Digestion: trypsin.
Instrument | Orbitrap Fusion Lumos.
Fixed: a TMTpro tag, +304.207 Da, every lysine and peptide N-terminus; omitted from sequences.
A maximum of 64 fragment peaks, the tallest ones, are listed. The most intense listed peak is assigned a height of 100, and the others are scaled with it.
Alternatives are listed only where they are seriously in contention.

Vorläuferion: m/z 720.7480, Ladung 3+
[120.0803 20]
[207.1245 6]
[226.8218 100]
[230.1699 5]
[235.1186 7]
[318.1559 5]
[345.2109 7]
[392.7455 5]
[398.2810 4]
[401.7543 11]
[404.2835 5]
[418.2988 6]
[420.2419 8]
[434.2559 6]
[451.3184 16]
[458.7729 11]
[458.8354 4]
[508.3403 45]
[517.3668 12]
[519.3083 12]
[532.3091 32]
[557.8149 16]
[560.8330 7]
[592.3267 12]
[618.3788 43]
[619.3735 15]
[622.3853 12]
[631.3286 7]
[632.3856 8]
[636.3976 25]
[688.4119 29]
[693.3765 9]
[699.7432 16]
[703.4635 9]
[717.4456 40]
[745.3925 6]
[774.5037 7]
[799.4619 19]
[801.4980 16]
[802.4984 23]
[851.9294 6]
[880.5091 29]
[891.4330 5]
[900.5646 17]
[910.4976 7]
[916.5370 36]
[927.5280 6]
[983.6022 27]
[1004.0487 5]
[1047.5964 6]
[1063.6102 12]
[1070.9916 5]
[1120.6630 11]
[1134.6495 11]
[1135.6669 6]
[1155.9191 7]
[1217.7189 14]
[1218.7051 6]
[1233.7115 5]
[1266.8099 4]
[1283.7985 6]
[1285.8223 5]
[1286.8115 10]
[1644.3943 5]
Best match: LVDGLNFAVQYQGK (secure)
PTMs: only the fixed ones
Elemental formula: C87[13C]14H160N20[15N]4O27
Precursor error: -0.7 ppm
Intensity explained: 31%
Measured neutral mass: 2159.222 Da
Termini: one end was not made by the enzyme
Order not fixed by the main ion series: G4-L5
Annotation:
120.0803,imm(F)
418.2988,b1
451.3184,y1
508.3403,y2
517.3668,b2
619.3735,y3-NH3
632.3856,b3
636.3976,y3
774.5037,a5
799.4619,y4
802.4984,b5
910.4976,y5-NH3
916.5370,b6
927.5280,y5
1063.6102,b7
1134.6495,b8
1233.7115,b9